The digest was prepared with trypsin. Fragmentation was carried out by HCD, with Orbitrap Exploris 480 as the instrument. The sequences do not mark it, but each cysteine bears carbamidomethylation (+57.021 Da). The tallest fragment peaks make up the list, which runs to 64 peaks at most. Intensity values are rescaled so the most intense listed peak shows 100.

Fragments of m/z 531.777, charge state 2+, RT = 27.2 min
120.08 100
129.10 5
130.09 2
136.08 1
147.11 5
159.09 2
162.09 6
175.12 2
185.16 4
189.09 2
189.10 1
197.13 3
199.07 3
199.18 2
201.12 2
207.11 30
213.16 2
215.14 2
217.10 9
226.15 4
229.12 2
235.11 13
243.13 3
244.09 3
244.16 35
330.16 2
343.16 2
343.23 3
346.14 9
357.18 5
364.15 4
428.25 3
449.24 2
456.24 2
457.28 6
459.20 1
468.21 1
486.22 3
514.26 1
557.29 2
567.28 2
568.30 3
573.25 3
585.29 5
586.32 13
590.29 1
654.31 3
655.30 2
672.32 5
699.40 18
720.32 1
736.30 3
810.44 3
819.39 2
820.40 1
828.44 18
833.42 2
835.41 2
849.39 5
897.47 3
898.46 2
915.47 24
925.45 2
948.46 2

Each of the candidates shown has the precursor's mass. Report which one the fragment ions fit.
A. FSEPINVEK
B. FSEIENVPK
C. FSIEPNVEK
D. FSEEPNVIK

Which one? B, FSEIENVPK. b and y ions matched to peaks: 6 for A, 12 for B, 5 for C and 6 for D.

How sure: 99%
Ions assigned:
immonium F 120.08
y1-H2O 129.10
y1-NH3 130.09
y1 147.11
internal VP 197.13
a2 207.11
internal EI-CO 215.14
y2-H2O 226.15
b2 235.11
internal EI 243.13
internal EN 244.09
y2 244.16
internal SEI 330.16
internal ENV 343.16
y3 343.23
b3-H2O 346.14
internal IEN 357.18
b3 364.15
y8-H2O^2+ 449.24
internal IENV 456.24
y4 457.28
internal EIEN 486.22
y5-H2O 568.30
y5 586.32
y6 699.40
b6 720.32
y7-H2O 810.44
b7 819.39
y7 828.44
y8-H2O 897.47
y8 915.47